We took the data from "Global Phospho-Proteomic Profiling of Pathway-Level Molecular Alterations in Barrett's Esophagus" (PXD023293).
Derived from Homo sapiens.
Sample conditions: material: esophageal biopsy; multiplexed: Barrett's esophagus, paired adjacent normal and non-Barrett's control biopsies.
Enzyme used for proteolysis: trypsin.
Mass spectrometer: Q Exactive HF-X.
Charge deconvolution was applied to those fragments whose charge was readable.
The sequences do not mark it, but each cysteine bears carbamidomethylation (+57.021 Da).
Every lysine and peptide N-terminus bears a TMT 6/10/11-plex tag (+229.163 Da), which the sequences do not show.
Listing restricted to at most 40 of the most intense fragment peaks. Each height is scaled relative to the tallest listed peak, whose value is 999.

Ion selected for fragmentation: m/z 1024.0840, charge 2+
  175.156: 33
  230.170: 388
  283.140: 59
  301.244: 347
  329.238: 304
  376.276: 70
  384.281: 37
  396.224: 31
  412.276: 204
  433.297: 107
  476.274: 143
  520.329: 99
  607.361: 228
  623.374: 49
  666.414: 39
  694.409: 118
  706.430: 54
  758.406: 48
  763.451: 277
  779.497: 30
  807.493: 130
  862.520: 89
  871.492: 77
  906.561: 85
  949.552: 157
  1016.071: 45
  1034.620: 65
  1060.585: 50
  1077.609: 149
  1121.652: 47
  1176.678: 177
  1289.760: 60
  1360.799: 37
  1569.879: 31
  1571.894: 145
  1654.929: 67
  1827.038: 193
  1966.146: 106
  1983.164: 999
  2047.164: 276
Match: VM[Oxidation]PNAIVQSVGVSSGK
Posterior probability: 99%
Modifications: oxidation on M2; Elemental formula: C83[13C]8H157N21[15N]2O27S; Theoretical neutral mass: 2046.1549 Da; Share of listed intensity explained: 73%; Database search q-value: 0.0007; Taxon: Homo sapiens
Assignments: y1 = 376.276, y2 = 433.297, y3 = 520.329, y4 = 607.361, y5 = 706.430, y6 = 763.451, y7 = 862.520, y8 = 949.552, y9 = 1077.609, y10 = 1176.678, y11 = 1289.760, y12 = 1360.799, y14 = 1571.894, b1 = 329.238, b2 = 476.274, b5 = 758.406, b6 = 871.492, y9-NH3 = 1060.585, y15-CH4SO = 1654.929, b2-CH4SO = 412.276, b4-CH4SO = 623.374, b5-CH4SO = 694.409, b6-CH4SO = 807.493, b7-CH4SO = 906.561, b8-CH4SO = 1034.620, b9-CH4SO = 1121.652, a1 = 301.244, precursor = 2047.164, int. PNA = 283.140, int. PNAI = 396.224, whole tag = 230.170